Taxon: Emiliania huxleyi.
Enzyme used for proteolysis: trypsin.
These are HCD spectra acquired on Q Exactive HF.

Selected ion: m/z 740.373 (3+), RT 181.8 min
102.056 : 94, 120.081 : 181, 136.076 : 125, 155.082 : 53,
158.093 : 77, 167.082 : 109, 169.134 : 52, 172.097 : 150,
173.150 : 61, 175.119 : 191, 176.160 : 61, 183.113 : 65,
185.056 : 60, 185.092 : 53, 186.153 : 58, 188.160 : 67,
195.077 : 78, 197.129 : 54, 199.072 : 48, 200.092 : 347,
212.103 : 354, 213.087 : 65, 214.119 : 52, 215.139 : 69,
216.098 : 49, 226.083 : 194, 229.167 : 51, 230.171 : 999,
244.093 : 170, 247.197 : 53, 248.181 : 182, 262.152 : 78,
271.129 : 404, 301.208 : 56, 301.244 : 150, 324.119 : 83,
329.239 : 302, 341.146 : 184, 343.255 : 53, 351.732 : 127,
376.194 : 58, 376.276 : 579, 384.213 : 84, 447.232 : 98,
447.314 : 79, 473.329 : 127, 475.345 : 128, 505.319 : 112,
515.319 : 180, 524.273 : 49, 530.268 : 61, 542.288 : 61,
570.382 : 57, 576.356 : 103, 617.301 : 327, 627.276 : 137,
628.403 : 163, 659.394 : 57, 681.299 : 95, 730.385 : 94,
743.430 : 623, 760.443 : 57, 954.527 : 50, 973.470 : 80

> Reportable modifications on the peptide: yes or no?
Yes. On the peptide: a TMT 6/10/11-plex tag on the N-terminus and oxidation on M13.

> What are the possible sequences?
[TMT6plex]-VWLDPNEVNEISM[Oxidation]ANSR [very strong]

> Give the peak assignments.
175.119 is y(1) | 262.152 is y(2) | 376.194 is y(3) | 447.232 is y(4) | 681.299 is y(6) | 329.239 is b(1) | 515.319 is b(2) | 628.403 is b(3) | 743.430 is b(4) | 954.527 is b(6) | 158.093 is y(1)-NH3 | 530.268 is y(5)-CH4SO | 617.301 is y(6)-CH4SO | 730.385 is y(7)-CH4SO | 973.470 is y(9)-CH4SO | 301.244 is a(1) | 341.146 is int. PNE | 102.056 is imm. E | 230.171 is tag ion

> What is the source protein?
Ribosomal protein L19 (EHUX00137_LOCUS46405, A0A6U8PYB4), residues 23 to 39 (not unique: other genes encoding it, 3).

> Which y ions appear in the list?
y1, y2, y3, y4 and y6.

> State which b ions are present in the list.
b1, b2, b3, b4 and b6.

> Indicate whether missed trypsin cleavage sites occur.
Zero.